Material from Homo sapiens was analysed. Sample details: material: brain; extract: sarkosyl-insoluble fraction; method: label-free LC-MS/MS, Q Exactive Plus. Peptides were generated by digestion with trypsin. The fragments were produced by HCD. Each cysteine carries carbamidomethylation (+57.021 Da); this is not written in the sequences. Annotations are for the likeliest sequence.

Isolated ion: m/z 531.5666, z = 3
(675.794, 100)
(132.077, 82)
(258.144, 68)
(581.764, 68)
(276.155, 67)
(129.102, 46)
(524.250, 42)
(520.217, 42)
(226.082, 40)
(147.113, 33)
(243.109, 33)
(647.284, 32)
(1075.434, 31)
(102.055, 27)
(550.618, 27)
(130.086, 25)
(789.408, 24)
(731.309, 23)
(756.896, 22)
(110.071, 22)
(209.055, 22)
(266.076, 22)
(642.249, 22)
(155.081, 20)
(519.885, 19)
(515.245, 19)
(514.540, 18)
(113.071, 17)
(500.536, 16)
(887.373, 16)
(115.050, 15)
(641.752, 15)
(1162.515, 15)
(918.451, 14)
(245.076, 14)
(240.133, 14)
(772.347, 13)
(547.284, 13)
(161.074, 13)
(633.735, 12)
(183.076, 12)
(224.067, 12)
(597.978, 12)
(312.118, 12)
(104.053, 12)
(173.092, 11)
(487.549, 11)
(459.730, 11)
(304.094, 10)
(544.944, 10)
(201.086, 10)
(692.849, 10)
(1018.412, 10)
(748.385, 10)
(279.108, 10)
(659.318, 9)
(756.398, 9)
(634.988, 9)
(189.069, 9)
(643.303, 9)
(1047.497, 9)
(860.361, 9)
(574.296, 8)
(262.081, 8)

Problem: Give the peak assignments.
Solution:
m/z 147.113: y1
m/z 276.155: y2
m/z 547.284: y4
m/z 789.408: y6
m/z 918.451: y7
m/z 459.730: y7²⁺
m/z 1047.497: y8
m/z 524.250: y8²⁺
m/z 1162.515: y9
m/z 581.764: y9²⁺
m/z 647.284: y10²⁺
m/z 675.794: y11²⁺
m/z 243.109: b2
m/z 129.102: y1-H2O
m/z 130.086: y1-NH3
m/z 258.144: y2-H2O
m/z 515.245: y8-H2O²⁺
m/z 731.309: y12-NH3²⁺
m/z 226.082: b2-NH3
m/z 161.074: int GM-CO
m/z 189.069: int GM
m/z 245.076: int DE
m/z 304.094: int GMD
m/z 102.055: E immonium
m/z 104.053: M immonium

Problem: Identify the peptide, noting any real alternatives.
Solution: NQGMDEELERDEK
Assignment confidence: 99%

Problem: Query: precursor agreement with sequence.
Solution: -0.3 ppm, based on a calculated m/z of 531.5667.